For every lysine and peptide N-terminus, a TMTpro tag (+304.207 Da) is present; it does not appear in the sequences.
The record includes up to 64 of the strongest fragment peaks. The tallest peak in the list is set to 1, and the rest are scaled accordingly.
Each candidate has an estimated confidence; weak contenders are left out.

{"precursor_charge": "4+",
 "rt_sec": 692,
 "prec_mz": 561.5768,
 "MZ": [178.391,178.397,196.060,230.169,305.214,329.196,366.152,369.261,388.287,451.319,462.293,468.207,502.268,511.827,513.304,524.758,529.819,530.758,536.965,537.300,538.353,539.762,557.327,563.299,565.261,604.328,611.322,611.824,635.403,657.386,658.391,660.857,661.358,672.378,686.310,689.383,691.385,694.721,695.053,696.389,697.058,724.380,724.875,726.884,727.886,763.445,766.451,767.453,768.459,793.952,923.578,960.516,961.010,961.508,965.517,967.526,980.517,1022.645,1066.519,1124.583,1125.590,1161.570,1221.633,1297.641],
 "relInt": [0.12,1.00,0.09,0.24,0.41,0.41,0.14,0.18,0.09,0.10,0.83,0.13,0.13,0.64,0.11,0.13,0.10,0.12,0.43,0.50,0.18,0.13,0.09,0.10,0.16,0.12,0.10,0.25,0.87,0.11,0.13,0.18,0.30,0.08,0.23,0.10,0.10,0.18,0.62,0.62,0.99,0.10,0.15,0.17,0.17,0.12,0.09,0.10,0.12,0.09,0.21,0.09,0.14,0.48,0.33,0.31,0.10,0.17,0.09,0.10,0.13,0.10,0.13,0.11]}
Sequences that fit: unknown

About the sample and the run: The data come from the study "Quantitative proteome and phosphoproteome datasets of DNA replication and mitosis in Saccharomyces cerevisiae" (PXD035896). Sample species: Saccharomyces cerevisiae. Recorded for this sample: strain: W303; material: cells; genotype: wild type; medium: YEPD (yeast extract, peptone, glucose); method: TMT isobaric labelling. The peptides come from proteins digested with trypsin. Fragment ions were generated by HCD.